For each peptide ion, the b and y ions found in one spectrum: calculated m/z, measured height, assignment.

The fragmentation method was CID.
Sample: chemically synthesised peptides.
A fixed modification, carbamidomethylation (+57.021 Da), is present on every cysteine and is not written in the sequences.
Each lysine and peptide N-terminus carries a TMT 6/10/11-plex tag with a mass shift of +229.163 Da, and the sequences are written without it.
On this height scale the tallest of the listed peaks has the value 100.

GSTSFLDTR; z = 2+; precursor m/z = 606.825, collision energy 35
276.167 66.99 <y2> | 374.224 1.00 <b2> | 562.303 1.00 <b4> | 709.372 3.00 <b5> | 822.456 4.00 <b6> |
839.426 1.00 <y7> | 937.483 100.00 <b7> | 1038.531 2.00 <b8>

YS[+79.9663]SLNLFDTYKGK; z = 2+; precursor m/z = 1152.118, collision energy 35
376.276 3.00 <y1> | 393.234 4.00 <b1> | 433.297 6.00 <y2> | 560.232 2.00 <b2> | 760.348 5.00 <b4> |
772.448 2.00 <y9^2> | 790.555 8.00 <y3> | 828.990 2.00 <y10^2> | 872.506 8.00 <y11^2> | 874.391 7.00 <b5> |
935.973 4.00 <b11^2> | 953.618 9.00 <y4> | 964.484 16.00 <b12^2> | 987.475 9.00 <b6> | 1054.666 100.00 <y5> |
1134.543 17.00 <b7> | 1169.693 21.00 <y6> | 1249.570 35.01 <b8> | 1316.761 12.00 <y7> | 1429.846 7.00 <y8> |
1543.888 9.00 <y9> | 1656.973 3.00 <y10> | 1744.005 10.00 <y11> | 1870.939 3.00 <b11> | 1927.961 1.00 <b12>

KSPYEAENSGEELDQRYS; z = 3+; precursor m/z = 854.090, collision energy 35
337.734 1.00 <b2^2> | 425.214 1.00 <y3> | 467.792 6.00 <b4^2> | 532.313 23.00 <b5^2> | 553.273 50.98 <y4> |
567.832 10.00 <b6^2> | 587.428 4.00 <b1> | 632.353 18.99 <b7^2> | 668.300 5.00 <y5> | 674.460 3.00 <b2> |
689.374 22.00 <b8^2> | 732.890 14.00 <b9^2> | 761.401 5.00 <b10^2> | 781.384 6.00 <y6> | 813.848 3.00 <y14^2> |
825.922 23.00 <b11^2> | 890.444 23.00 <b12^2> | 910.427 9.00 <y7> | 934.576 1.00 <b4> | 946.986 5.00 <b13^2> |
987.422 2.00 <y17^2> | 1004.499 100.00 <b14^2> | 1039.469 2.00 <y8> | 1063.619 4.00 <b5> | 1068.528 4.00 <b15^2> |
1096.491 9.00 <y9> | 1134.656 2.00 <b6> | 1146.579 1.00 <b16^2> | 1183.523 7.00 <y10> | 1263.698 3.00 <b7> |
1297.566 5.00 <y11> | 1377.741 1.00 <b8> | 1426.608 1.00 <y12> | 1497.645 3.00 <y13>

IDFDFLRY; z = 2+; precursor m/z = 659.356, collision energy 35
338.182 1.00 <y2> | 343.254 6.00 <b1> | 451.266 1.00 <y3> | 458.281 40.99 <b2> | 568.819 21.00 <b7^2> |
598.335 96.00 <y4> | 605.350 3.00 <b3> | 713.362 2.00 <y5> | 720.377 100.00 <b4> | 860.430 35.01 <y6> |
867.445 17.00 <b5> | 975.457 11.00 <y7> | 980.529 10.00 <b6>

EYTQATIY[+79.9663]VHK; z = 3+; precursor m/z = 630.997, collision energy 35
257.171 23.00 <y2^2> | 306.705 9.00 <y3^2> | 359.213 7.00 <b1> | 376.276 66.02 <y1> | 428.220 34.01 <y4^2> |
484.762 34.01 <y5^2> | 513.335 100.00 <y2> | 522.276 7.00 <b2> | 535.286 31.01 <y6^2> | 570.804 6.00 <y7^2> |
612.403 33.01 <y3> | 623.324 7.00 <b3> | 685.358 2.00 <y9^2> | 751.382 26.00 <b4> | 758.358 31.01 <b10^2> |
766.889 9.00 <y10^2> | 822.419 38.99 <b5> | 855.433 35.01 <y4> | 923.467 32.01 <b6> | 968.517 6.00 <y5> |
1036.551 11.00 <b7> | 1069.564 3.00 <y6> | 1279.581 6.00 <b8> | 1378.649 7.00 <b9>

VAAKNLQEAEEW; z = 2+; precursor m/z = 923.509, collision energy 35
329.239 5.00 <b1> | 400.276 4.00 <b2> | 471.313 6.00 <b3> | 528.352 7.00 <b6^2> | 592.382 21.00 <b7^2> |
656.903 27.00 <b8^2> | 692.422 22.00 <b9^2> | 756.943 100.00 <b10^2> | 791.321 2.00 <y6> | 821.464 68.02 <b11^2> |
828.571 5.00 <b4> | 942.614 5.00 <b5> | 1055.698 8.00 <b6> | 1183.756 6.00 <b7> | 1312.799 3.00 <b8> |
1375.706 2.00 <y9> | 1383.836 3.00 <b9> | 1446.743 3.00 <y10> | 1512.879 2.00 <b10> | 1517.780 6.00 <y11>

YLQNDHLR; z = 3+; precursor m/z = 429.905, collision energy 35
175.119 25.27 <y1> | 213.135 45.04 <y3^2> | 270.648 16.48 <y4^2> | 288.203 49.44 <y2> | 327.670 18.68 <y5^2> |
391.699 4.39 <y6^2> | 393.234 47.24 <b1> | 425.262 49.44 <y3> | 448.241 3.30 <y7^2> | 500.756 30.76 <b6^2> |
506.318 100.00 <b2> | 540.289 42.85 <y4> | 557.298 14.28 <b7^2> | 634.376 47.24 <b3> | 654.332 69.24 <y5> |
748.419 9.89 <b4> | 782.390 2.20 <y6> | 863.446 19.78 <b5>

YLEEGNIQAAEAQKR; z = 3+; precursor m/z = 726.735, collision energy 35
330.721 1.85 <y3^2> | 366.240 31.47 <y4^2> | 393.234 24.07 <b1> | 430.761 3.70 <y5^2> | 466.280 5.55 <y6^2> |
501.798 14.82 <y7^2> | 506.318 22.22 <b2> | 532.377 20.37 <y2> | 565.828 18.52 <y8^2> | 622.370 18.52 <y9^2> |
635.360 37.04 <b3> | 660.435 7.41 <y3> | 679.391 9.26 <y10^2> | 707.902 77.78 <y11^2> | 731.473 16.66 <y4> |
764.403 40.75 <b4> | 772.423 51.86 <y12^2> | 821.424 12.96 <b5> | 836.944 51.86 <y13^2> | 860.515 18.52 <y5> |
893.486 100.00 <y14^2> | 931.552 24.07 <y6> | 935.467 62.94 <b6> | 1002.589 87.06 <y7> | 1048.551 27.78 <b7> |
1130.648 20.37 <y8> | 1176.610 9.26 <b8> | 1243.732 5.55 <y9> | 1247.647 7.41 <b9> | 1318.684 1.85 <b10> |
1357.775 1.85 <y10> | 1447.727 12.96 <b11>

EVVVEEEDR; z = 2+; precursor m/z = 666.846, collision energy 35
290.146 43.99 <y2> | 359.213 46.00 <b1> | 419.188 27.00 <y3> | 458.281 50.98 <b2> | 548.231 58.98 <y4> |
557.350 75.00 <b3> | 656.418 49.00 <b4> | 677.274 9.00 <y5> | 776.342 30.00 <y6> | 785.461 99.02 <b5> |
875.411 42.99 <y7> | 914.503 68.99 <b6> | 974.479 58.98 <y8> | 1043.546 75.00 <b7> | 1158.573 100.00 <b8>

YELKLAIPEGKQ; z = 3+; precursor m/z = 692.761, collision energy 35
393.234 1.00 <b1> | 394.229 5.00 <y5^2> | 496.813 8.00 <b4^2> | 522.276 3.00 <b2> | 553.355 17.00 <b5^2> |
561.356 9.00 <y3> | 588.873 81.98 <b6^2> | 635.360 2.00 <b3> | 645.415 100.00 <b7^2> | 721.461 2.00 <y9^2> |
758.463 5.00 <b9^2> | 778.003 6.00 <y10^2> | 786.974 3.00 <b10^2> | 787.451 62.99 <y5> | 842.524 4.00 <y11^2> |
900.535 8.00 <y6> | 971.572 4.00 <y7> | 1084.656 2.00 <y8> | 1176.739 3.00 <b6> | 1289.823 4.00 <b7>

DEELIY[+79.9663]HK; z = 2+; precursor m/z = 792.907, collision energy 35
345.197 81.01 <b1> | 376.276 70.02 <y1> | 435.228 1.00 <y4^2> | 474.240 48.00 <b2> | 491.770 4.00 <y5^2> |
513.335 58.98 <y2> | 556.291 2.00 <y6^2> | 603.282 93.99 <b3> | 605.273 1.00 <b7^2> | 620.812 6.00 <y7^2> |
716.366 100.00 <b4> | 756.364 74.02 <y3> | 829.450 87.99 <b5> | 869.448 50.98 <y4> | 982.532 68.02 <y5> |
1072.480 52.00 <b6> | 1111.575 22.00 <y6> | 1209.539 36.01 <b7> | 1240.618 31.01 <y7>